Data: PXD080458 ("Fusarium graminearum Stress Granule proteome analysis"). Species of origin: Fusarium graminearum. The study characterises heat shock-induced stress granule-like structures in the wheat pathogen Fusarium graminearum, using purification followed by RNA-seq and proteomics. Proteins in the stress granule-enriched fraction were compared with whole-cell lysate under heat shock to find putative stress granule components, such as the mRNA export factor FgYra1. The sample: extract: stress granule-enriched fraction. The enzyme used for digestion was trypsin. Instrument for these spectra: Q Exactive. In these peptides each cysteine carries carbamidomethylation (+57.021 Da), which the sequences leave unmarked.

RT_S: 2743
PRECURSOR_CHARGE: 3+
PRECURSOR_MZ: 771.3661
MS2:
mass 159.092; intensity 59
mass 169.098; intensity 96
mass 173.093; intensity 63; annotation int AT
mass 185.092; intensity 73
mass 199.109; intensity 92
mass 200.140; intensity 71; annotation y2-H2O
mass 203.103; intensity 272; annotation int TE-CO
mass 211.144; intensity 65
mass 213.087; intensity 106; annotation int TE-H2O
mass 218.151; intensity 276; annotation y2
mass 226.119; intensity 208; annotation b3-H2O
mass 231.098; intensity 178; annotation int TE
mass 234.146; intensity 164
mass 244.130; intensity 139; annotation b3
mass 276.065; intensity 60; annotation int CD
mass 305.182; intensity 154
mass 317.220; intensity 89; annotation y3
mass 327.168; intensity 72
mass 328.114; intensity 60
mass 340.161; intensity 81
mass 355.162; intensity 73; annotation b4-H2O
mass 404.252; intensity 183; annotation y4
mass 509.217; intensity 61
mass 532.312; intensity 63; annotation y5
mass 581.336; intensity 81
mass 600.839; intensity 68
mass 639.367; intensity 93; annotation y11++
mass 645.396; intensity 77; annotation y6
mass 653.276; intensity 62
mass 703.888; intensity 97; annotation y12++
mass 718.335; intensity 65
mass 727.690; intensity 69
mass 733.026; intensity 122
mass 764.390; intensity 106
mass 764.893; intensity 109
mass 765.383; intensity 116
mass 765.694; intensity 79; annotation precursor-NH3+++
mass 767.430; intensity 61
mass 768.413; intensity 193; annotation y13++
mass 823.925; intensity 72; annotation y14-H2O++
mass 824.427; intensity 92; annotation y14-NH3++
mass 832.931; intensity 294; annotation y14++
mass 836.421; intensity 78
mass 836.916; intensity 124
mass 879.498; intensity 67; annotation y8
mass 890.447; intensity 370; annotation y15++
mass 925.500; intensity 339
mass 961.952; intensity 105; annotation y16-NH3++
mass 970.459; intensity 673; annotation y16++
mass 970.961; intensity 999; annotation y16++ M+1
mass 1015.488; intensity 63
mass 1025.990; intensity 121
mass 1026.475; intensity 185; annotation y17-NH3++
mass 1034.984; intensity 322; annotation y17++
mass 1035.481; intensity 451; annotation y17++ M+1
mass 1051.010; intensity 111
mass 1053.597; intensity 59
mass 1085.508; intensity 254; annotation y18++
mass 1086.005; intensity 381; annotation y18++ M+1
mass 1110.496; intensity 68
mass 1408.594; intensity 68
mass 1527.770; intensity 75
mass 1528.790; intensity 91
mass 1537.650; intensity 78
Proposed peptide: AATECDEEEERLSFLQSVAK
Assignment confidence: 0.90
Chemical formula: C96H154N26O38S | Explained intensity: 68% | Taxon: Gibberella zeae
Likely co-fragmented peptide: IPAGNWGSPDDFKGTSVYLASK/3 at m/z 770.72, with b2 211.144, y2 234.146, y3 305.182, y5 581.336, y7 767.430, y9 925.500, y10 1053.597, b11 1110.496, y14 1527.770